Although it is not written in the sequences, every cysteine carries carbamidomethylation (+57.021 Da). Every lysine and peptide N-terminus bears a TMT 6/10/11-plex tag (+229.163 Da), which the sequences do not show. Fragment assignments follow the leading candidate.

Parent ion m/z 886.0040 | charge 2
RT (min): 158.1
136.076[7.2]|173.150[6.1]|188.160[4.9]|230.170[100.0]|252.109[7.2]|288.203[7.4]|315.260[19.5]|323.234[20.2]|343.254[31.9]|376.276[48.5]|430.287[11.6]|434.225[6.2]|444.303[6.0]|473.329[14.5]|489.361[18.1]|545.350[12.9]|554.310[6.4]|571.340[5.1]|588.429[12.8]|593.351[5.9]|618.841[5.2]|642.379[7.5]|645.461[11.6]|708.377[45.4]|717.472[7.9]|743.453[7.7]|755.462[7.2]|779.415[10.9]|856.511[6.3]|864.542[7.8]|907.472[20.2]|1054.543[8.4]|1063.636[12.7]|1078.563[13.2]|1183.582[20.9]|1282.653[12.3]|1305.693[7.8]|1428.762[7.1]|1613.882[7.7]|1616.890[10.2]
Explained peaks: 136.076 is Y immonium; 230.170 is tag ion; 315.260 is a1; 343.254 is b1; 376.276 is y1; 430.287 is b2; 489.361 is y2; 588.429 is y3; 593.351 is b3; 708.377 is b4; 717.472 is y4; 779.415 is b5; 864.542 is y5; 907.472 is b6; 1054.543 is b7; 1063.636 is y7; 1183.582 is b8; 1282.653 is b9; 1428.762 is y10
Peptide: ISYDAQFEVIK
Estimated confidence: high, 99%
PTMs: only the fixed ones
Molecular formula: C77[13C]8H133N15[15N]2O23
Mass error: -2.0 ppm
Matched intensity: 69%
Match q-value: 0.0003
Taxon: Homo sapiens
Order taken from the database: none

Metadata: Organism(s): Homo sapiens. Experimental condition: material: lung tissue; clinical group: never-smoker lung adenocarcinoma without EGFR or ALK alteration; extract: tryptic peptides, high-pH reversed-phase fraction, global proteome; fraction: 22. Protease: trypsin. Instrument: Q Exactive (fragmentation by HCD).